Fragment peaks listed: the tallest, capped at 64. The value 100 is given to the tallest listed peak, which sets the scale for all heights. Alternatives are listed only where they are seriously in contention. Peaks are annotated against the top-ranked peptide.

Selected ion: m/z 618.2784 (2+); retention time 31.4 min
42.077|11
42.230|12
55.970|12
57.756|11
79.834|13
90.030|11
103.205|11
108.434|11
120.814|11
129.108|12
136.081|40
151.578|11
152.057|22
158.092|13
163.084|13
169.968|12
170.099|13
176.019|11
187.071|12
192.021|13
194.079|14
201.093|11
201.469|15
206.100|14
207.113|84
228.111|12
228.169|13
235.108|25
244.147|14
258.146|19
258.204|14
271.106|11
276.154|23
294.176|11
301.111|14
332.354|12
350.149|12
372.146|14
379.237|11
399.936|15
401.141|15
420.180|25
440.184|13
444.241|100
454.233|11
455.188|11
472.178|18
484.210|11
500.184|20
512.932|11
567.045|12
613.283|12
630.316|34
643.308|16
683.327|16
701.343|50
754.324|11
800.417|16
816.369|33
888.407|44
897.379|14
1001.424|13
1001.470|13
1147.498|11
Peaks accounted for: 276.154 (y2+ +EK); 444.241 (y4+ +PA); 630.316 (y6+ +DA); 701.343 (y7+ +A); 816.369 (y8+ +D); 1001.470 (y10+ +NA); 235.108 (b2+ +AY); 420.180 (b4+ +NA); 258.146 (y2-H2O+); 613.283 (y6-NH3+); 683.327 (y7-H2O+); 1147.498 (y11-NH3+); 207.113 (a2+); 301.111 (int NAD)
Shortlist:
#1 AYNADADAPAEK: 0.99
Formula: C52H78N14O21
Monoisotopic mass: 1234.5466 Da
Bonds covered: 6 of 11
Protein match: Nop domain-containing protein (CHLRE_10g441400v5, A0A2K3DAI9)
Protein positions: 435-446
Taxon: Chlamydomonas reinhardtii
Stretches of unproven order: A1-Y2, N3-A4, D7-A8, P9-A10, E11-K12

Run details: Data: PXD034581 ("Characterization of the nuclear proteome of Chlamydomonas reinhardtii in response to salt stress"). Biological source: Chlamydomonas reinhardtii. Sample conditions: strain: CC-503 cw92 mt+; material: cells; extract: nuclear proteins; medium: TAP medium; time: 24 h. Proteins were proteolysed with trypsin. These spectra were measured on maXis.